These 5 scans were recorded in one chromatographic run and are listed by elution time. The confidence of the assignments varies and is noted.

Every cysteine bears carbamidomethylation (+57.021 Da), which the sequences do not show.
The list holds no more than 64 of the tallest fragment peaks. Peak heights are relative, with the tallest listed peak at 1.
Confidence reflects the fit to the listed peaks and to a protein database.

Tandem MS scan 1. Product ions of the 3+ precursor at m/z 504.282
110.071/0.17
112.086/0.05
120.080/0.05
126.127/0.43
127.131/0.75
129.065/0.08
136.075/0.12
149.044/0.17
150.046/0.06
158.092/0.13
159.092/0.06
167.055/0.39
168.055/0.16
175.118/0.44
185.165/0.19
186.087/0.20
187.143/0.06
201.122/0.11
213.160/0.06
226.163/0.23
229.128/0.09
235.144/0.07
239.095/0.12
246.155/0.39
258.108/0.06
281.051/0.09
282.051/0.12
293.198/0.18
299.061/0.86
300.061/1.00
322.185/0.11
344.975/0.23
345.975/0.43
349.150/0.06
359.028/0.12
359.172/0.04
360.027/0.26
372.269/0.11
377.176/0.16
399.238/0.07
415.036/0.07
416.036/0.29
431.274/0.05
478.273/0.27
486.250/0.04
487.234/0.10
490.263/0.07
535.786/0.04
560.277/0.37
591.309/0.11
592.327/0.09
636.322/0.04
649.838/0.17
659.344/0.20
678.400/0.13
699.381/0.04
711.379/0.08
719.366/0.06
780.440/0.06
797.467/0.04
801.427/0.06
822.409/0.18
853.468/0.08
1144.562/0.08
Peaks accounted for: no ion series assigned
Sequence: unknown

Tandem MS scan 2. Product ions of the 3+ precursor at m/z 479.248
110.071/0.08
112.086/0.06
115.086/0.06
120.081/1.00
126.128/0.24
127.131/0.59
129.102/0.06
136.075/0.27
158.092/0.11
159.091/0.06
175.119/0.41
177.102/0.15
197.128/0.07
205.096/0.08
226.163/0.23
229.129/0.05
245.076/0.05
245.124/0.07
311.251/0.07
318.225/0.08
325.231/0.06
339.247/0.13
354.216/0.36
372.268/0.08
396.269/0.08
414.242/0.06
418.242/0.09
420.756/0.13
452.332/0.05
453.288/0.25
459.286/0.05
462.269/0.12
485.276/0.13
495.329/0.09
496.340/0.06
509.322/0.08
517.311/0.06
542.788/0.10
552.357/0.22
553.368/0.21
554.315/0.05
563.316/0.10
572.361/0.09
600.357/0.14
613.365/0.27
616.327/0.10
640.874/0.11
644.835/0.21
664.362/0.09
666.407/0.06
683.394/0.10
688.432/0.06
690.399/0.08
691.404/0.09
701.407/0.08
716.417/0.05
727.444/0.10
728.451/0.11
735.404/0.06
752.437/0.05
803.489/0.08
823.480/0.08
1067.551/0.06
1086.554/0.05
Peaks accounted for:
| m/z | ion |
|---|---|
| 175.119 | y1 |
| 613.365 | y5 |
| 420.756 | y7^2 |
| 485.276 | y8^2 |
| 542.788 | y9^2 |
| 616.327 | y10^2 |
| 644.835 | y11^2 |
| 205.096 | b2 |
| 158.092 | y1-NH3 |
| 752.437 | y6-NH3 |
| 823.480 | y7-NH3 |
| 1067.551 | y9-NH3 |
| 177.102 | a2 |
| 112.086 | Imm-R-NH3 |
| 120.081 | Imm-F |
Sequence: FGFDEARPVLER
Probability: 98%
Mods: none
Explained intensity: 35%
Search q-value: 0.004

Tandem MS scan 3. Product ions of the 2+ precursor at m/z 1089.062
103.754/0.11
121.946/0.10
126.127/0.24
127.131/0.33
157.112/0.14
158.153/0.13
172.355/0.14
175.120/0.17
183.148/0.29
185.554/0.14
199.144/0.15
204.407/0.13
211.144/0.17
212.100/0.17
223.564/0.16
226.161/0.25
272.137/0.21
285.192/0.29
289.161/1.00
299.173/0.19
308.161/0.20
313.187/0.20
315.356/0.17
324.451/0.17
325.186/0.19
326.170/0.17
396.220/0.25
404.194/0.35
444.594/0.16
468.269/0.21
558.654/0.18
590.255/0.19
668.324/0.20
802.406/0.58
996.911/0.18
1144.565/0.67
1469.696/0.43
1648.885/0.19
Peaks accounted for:
| m/z | ion |
|---|---|
| 175.120 | y1 |
| 289.161 | y2 |
| 404.194 | y3 |
| 590.255 | y5 |
| 802.406 | y7 |
| 1144.565 | y11 |
| 199.144 | b2 |
| 313.187 | b3 |
| 272.137 | y2-NH3 |
| 285.192 | a3 |
| 183.148 | int PL-CO |
| 211.144 | int PL |
| 299.173 | int LGQ |
| 325.186 | int NPL |
| 326.170 | int PID |
Sequence: VVNPLGQPIDGLGDIVADDNR
Probability: 90%
Mods: none
Explained intensity: 52%
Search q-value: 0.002

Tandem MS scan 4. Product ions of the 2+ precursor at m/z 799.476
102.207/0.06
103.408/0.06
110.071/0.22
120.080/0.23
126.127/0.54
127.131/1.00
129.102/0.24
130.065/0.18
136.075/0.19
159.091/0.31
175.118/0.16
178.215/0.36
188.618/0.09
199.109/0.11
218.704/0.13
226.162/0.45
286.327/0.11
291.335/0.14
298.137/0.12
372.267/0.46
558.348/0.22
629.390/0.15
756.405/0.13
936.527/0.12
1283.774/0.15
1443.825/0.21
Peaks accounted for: no ion series assigned
Sequence: no reliable match

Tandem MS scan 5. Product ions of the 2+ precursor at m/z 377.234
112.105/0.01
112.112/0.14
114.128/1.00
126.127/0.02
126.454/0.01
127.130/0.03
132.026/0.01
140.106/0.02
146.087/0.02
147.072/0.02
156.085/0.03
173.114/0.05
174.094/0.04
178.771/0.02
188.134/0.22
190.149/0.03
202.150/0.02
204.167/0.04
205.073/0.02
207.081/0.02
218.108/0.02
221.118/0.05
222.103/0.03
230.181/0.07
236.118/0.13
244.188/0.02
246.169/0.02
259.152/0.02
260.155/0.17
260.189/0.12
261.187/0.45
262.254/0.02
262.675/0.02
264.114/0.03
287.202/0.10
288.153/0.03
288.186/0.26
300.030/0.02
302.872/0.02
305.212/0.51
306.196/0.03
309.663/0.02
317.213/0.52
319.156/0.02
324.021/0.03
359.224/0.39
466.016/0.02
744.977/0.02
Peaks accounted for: no ion series assigned
Sequence: no confident match

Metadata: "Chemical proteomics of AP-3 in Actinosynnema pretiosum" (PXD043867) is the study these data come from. Source species: Actinosynnema pretiosum. Recorded for this sample: strain: ATCC 31280; material: mycelium cell lysate; genotype: wild type; extract: photoaffinity probe pull-down, streptavidin enrichment; tmt mix: dead-YNE control probe (126) and QG-YNE AP-3 probe (127). The peptides come from proteins digested with trypsin. The instrument was Orbitrap Fusion Lumos, and the fragmentation method was HCD.